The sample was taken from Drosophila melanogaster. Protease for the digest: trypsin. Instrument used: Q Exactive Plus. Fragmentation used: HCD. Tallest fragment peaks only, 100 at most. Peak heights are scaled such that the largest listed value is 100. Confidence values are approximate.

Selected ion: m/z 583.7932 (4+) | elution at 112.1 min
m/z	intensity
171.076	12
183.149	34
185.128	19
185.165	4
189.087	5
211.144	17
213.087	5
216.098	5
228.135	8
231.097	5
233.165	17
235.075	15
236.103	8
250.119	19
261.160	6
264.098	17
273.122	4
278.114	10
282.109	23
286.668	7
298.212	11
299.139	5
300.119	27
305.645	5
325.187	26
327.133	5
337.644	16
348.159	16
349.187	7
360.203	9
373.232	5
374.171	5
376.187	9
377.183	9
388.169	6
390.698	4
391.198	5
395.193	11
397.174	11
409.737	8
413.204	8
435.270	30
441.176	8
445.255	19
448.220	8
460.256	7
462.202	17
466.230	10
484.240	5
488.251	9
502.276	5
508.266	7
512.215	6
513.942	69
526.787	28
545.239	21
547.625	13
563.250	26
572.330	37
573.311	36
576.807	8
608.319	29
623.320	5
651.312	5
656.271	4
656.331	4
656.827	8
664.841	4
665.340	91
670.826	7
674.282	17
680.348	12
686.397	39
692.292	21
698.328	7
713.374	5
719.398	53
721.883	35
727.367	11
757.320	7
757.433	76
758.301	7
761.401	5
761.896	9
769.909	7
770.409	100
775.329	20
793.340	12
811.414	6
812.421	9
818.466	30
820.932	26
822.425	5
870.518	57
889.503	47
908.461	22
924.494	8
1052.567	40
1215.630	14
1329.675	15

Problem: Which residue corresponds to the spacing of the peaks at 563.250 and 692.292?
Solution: The two peaks differ by 129.042; this matches glutamate (E), residue mass 129.043.

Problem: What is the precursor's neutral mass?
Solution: 2331.144 Da. Working: subtract the proton mass 1.00728 from the m/z, then multiply by 4.

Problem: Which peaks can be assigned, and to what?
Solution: 185.128 (y1); 298.212 (y2); 435.270 (y3); 572.330 (y4); 286.668 (y4++); 719.398 (y5); 360.203 (y5++); 818.466 (y6); 409.737 (y6++); 889.503 (y7); 445.255 (y7++); 1052.567 (y8); 526.787 (y8++); 1215.630 (y9); 608.319 (y9++); 1329.675 (y10); 665.340 (y10++); 721.883 (y11++); 770.409 (y12++); 513.942 (y12+++); 820.932 (y13++); 547.625 (y13+++); 235.075 (b2); 348.159 (b3); 462.202 (b4); 563.250 (b5); 692.292 (b6); 793.340 (b7); 656.827 (y10-NH3++); 713.374 (y11-NH3++); 761.896 (y12-NH3++); 812.421 (y13-NH3++); 171.076 (b2-CH4SO); 545.239 (b5-H2O); 674.282 (b6-H2O); 775.329 (b7-H2O); 183.149 (internal PL-CO); 211.144 (internal PL); 213.087 (internal TE-H2O); 216.098 (internal NT); 228.135 (internal LN); 231.097 (internal TE); 250.119 (internal NY-CO); 278.114 (internal NY); 299.139 (internal YY-CO); 325.187 (internal PLN); 327.133 (internal YY); 391.198 (internal LNY); 441.176 (internal NYY); 488.251 (internal PLNY); 512.215 (internal NYYA); 651.312 (internal PLNYY)

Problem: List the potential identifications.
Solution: M[Oxidation]SLNTETPLNYYAVFHHLR[Label:13C(6)15N(4)]
Estimated confidence: high